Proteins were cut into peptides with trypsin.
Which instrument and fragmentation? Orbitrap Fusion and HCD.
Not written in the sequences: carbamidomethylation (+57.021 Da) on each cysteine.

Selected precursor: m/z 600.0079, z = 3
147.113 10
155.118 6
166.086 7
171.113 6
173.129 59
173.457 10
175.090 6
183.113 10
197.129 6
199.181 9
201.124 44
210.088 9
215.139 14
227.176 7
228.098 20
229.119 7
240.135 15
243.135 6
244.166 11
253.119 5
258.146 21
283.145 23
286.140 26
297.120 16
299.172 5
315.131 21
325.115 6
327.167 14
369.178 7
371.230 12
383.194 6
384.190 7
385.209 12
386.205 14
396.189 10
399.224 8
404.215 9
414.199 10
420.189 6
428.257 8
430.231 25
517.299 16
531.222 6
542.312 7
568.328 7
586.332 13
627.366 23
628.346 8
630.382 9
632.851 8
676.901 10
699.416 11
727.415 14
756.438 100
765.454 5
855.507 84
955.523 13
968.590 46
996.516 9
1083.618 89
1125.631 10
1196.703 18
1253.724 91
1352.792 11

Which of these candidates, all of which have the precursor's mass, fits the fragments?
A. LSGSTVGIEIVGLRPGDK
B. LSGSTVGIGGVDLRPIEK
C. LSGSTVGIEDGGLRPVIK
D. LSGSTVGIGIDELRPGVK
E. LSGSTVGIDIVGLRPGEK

E, LSGSTVGIDIVGLRPGEK. b and y ions matched: 11 for A, 11 for B, 11 for C, 11 for D and 17 for E.

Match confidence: 0.99
Peak assignments:
  147.113 y_1
  171.113 int GI
  173.129 a_2
  183.113 b_2-H2O
  201.124 b_2
  229.119 int ID
  240.135 b_3-H2O
  258.146 b_3
  286.140 int GID
  327.167 b_4-H2O
  371.230 int TVGI
  385.209 int VGID
  399.224 int GIDI
  428.257 y_8 2+
  430.231 y_4
  542.312 y_10 2+
  586.332 y_5
  627.366 y_12 2+
  676.901 y_13 2+
  699.416 y_6
  756.438 y_7
  855.507 y_8
  968.590 y_9
  1083.618 y_10
  1196.703 y_11
  1253.724 y_12
  1352.792 y_13